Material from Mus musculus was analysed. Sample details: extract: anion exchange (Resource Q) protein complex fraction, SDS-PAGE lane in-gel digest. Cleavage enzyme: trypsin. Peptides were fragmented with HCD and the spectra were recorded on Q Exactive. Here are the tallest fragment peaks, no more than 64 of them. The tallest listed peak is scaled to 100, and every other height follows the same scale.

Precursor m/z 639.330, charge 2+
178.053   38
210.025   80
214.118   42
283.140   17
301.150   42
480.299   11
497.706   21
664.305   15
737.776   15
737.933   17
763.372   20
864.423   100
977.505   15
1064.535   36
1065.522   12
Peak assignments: b2 at 214.118 | b3-H2O at 283.140 | b3 at 301.150 | y5 at 664.305 | y6 at 763.372 | y7 at 864.423 | y8 at 977.505 | y9 at 1064.535
Assignment: VNSITVDNC(+57.02)KK
Estimated confidence: 0.99
Elemental formula: C52H92N16O19S | Calculated mass: 1276.6445 Da | Neutral mass: 1276.645 Da